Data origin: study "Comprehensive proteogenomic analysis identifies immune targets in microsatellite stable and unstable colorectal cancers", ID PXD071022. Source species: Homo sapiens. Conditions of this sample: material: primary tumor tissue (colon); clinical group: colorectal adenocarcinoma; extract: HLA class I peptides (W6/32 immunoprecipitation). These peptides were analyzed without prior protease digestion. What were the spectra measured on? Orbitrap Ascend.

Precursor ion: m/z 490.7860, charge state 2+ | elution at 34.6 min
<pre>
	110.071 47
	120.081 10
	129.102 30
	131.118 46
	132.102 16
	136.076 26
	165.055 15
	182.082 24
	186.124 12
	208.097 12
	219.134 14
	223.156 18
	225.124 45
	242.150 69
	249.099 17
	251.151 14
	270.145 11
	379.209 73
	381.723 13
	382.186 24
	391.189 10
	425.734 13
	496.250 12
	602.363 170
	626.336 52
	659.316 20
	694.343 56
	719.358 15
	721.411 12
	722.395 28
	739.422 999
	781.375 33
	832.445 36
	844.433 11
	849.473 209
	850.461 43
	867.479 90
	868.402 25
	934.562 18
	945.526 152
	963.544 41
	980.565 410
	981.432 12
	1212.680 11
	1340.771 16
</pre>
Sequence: LQHIRNSL
Confidence: confident
Molecular formula: C42H73N15O12
Monoisotopic mass: 979.5563 Da
Matched intensity: 77%
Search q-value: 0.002
Protein: Eukaryotic translation initiation factor 6 (EIF6, P56537)
Residues: 81-88
Neutral mass: 979.557 Da
Residues the ladder does not order: I4-N6
Peak labels:
<pre>
	110.071 47 imm. H
	120.081 10 unknown
	129.102 30 unknown
	131.118 46 unknown
	132.102 16 y1
	136.076 26 unknown
	165.055 15 unknown
	182.082 24 unknown
	186.124 12 unknown
	208.097 12 unknown
	219.134 14 y2
	223.156 18 internal-HI-CO
	225.124 45 b2-NH3
	242.150 69 b2
	249.099 17 unknown
	251.151 14 internal-HI
	270.145 11 unknown
	379.209 73 b3
	381.723 13 b6(2+)
	382.186 24 unknown
	391.189 10 unknown
	425.734 13 y7-NH3(2+)
	496.250 12 unknown
	602.363 170 y5
	626.336 52 unknown
	659.316 20 unknown
	694.343 56 unknown
	719.358 15 unknown
	721.411 12 y6-H2O
	722.395 28 y6-NH3
	739.422 999 y6
	781.375 33 unknown
	832.445 36 b7-NH3
	844.433 11 unknown
	849.473 209 b7
	850.461 43 y7-NH3
	867.479 90 y7
	868.402 25 unknown
	934.562 18 unknown
	945.526 152 unknown
	963.544 41 unknown
	980.565 410 precursor
	981.432 12 unknown
	1212.680 11 unknown
	1340.771 16 unknown
</pre>